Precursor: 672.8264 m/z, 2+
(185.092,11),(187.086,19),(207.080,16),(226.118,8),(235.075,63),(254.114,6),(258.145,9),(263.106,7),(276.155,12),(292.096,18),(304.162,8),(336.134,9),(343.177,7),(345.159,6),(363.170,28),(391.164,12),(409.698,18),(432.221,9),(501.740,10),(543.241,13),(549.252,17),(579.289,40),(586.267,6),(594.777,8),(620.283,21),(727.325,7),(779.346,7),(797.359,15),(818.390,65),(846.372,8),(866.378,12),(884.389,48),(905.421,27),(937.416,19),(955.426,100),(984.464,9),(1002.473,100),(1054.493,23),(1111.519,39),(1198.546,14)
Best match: GVWPSPTASADEK (prob. 99%)
Elemental formula: C59H89N15O21 | Calculated monoisotopic mass: 1343.6357 Da | Share of listed intensity explained: 38% | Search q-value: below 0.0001 | Measured neutral mass: 1343.638 Da
Ions assigned: 258.145 = y2-H2O | 276.155 = y2 | 343.177 = b3 | 409.698 = y8²⁺ | 501.740 = y10²⁺ | 543.241 = int. PTASAD | 549.252 = y5 | 586.267 = y11-NH3²⁺ | 594.777 = y11²⁺ | 620.283 = y6 | 818.390 = y8 | 905.421 = y9 | 984.464 = y10-H2O | 1002.473 = y10 | 1198.546 = b12

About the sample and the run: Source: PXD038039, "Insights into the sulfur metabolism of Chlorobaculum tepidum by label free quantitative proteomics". This sample is of Chlorobaculum tepidum TLS origin. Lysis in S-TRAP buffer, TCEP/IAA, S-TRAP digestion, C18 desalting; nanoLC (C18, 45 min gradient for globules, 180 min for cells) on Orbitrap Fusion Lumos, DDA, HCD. Sample conditions: material: whole cell lysate; time: 40 hours post incubation. Proteins were digested with trypsin. Peptide fragmentation: HCD.